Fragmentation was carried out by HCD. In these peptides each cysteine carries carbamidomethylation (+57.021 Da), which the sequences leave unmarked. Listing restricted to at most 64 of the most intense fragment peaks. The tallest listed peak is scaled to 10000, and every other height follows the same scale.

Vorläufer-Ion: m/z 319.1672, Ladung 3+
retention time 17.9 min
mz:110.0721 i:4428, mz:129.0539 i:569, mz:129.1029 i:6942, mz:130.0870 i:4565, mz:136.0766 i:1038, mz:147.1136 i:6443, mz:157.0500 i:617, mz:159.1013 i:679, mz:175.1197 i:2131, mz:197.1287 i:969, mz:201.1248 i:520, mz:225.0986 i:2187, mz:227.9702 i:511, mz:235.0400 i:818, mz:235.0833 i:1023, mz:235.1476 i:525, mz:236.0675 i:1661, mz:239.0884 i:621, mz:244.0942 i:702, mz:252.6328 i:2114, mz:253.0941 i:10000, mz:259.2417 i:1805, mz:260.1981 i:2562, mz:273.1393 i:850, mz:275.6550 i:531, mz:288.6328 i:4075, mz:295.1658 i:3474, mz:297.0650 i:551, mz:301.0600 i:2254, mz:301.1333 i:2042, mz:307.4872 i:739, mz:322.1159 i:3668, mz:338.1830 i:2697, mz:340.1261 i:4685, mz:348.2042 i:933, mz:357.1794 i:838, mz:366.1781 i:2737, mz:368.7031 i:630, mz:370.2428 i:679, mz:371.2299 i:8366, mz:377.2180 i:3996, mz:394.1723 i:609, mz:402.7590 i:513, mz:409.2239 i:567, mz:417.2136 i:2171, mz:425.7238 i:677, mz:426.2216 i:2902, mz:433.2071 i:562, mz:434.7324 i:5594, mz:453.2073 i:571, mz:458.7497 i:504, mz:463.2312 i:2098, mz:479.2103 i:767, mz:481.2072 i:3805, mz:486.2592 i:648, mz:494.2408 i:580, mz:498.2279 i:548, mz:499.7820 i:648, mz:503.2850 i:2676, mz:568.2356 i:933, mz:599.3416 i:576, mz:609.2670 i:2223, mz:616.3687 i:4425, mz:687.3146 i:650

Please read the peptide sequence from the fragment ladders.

With m/z 319.1672 and charge 3+, the precursor has a neutral mass of 954.480 Da.

Start at 19.018 (water plus a proton) and follow the y series from the C-terminus:
y1 147.1136: +128.0958 = K
y2 260.1981: +113.0845 = L/I
y4 503.2850: +243.0869 = a gap that may be D + Q, or E + N, or G + W (this step gives no order)
y5 616.3687: +113.0837 = L/I
Delta (MH+ - last y): 339.12 = residues left unassigned

b ladder, read from the N-terminal end, beginning with a proton (1.007):
b? 340.1261: +339.1188 = residues left unassigned
b? 453.2073: +113.0812 = L/I
b? 568.2356: +115.0283 = D
Step from the final b ion to the whole peptide (MH+ - H2O): 369.24 = residues left unassigned

Given the precursor mass, the b ion at 568.2356 and the y ion at 260.1981 break bonds that are 128.06 apart: Q

These singly charged ions give only part of the sequence: (339.1188 Da)LDQLK. Each L may be isoleucine.

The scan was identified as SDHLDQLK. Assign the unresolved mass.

- SDH: calculated 339.118, observed 339.1188
Peptide mass: 954.477 Da (calculated).

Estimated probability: 0.99
Fragment ions:
110.0721	H immonium
129.1029	y1-H2O+
130.0870	y1-NH3+
147.1136	y1+
225.0986	internal DH-CO
244.0942	internal DQ
253.0941	internal DH
260.1981	y2+
322.1159	b3-H2O+
340.1261	b3+
357.1794	internal LDQ
366.1781	internal DHL
368.7031	y6-NH3++
371.2299	y3-NH3+
377.2180	y6++
425.7238	y7-H2O++
426.2216	y7-NH3++
434.7324	y7++
453.2073	b4+
481.2072	internal DHLD
486.2592	y4-NH3+
494.2408	internal HLDQ
503.2850	y4+
568.2356	b5+
599.3416	y5-NH3+
616.3687	y5+